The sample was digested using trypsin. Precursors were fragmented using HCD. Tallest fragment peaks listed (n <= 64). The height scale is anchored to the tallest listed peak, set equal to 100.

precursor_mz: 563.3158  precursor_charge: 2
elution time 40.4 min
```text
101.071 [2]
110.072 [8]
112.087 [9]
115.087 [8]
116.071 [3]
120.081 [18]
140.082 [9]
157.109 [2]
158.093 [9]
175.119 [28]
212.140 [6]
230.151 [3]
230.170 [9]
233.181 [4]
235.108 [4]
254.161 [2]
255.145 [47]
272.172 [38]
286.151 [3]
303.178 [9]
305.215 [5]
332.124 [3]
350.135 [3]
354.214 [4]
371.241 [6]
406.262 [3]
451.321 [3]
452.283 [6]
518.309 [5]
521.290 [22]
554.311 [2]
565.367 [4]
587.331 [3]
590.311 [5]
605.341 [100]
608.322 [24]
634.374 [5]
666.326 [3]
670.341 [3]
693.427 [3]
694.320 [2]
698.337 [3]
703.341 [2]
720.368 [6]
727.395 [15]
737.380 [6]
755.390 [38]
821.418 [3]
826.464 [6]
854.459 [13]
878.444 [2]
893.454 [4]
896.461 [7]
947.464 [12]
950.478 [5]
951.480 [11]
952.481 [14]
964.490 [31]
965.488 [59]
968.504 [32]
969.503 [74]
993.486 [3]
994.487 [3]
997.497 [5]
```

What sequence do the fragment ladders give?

The precursor has m/z 563.3158 and charge 2+, which gives a neutral mass of 1124.617 Da.

y ions in order from the C-terminus, measured from water plus a proton (19.018):
y1 175.119: +156.101 = R
y2 272.172: +97.053 = P
y3 371.241: +99.069 = V
y4 518.309: +147.068 = F
y5 605.341: +87.032 = S
y6 720.368: +115.027 = D
Final y -> MH+: 405.26 = T with the terminal +304.21

b fragments, read from the N-terminus, starting with one proton (1.007):
b1 406.262: +405.255 = T with the terminal +304.21
b2 521.290: +115.028 = D
b3 608.322: +87.032 = S
b4 755.390: +147.068 = F
b5 854.459: +99.069 = V
The last b ion falls 253.15 short of MH+ minus water, which corresponds to a gap that fits P + R (order open)

The matched peptide is [+304.2071]-TDSFVPR, calculated mass 1124.615 Da.

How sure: very strong
Ion assignments:
- y(5), 605.341
- y(2)-NH3, 255.145
- b(4), 755.390
- y(2), 272.172
- y(1), 175.119
- b(3), 608.322
- b(2), 521.290
- imm. F, 120.081
- a(4), 727.395
- b(5), 854.459
- y(5)^2+, 303.178
- y(1)-NH3, 158.093
- imm. R-NH3, 112.087
- y(6), 720.368
- b(4)-H2O, 737.380
- y(3), 371.241
- a(5), 826.464
- b(3)-H2O, 590.311
- intact tag, 305.215
- y(4), 518.309
- y(3)-NH3, 354.214
- int(SF), 235.108
- y(5)-H2O, 587.331
- int(DSF-H2O), 332.124
- b(1), 406.262
- int(DSF), 350.135
- y(1)-H2O, 157.109
- y(2)-H2O, 254.161
- y(6)-NH3, 703.341
- precursor-H2O^2+, 554.311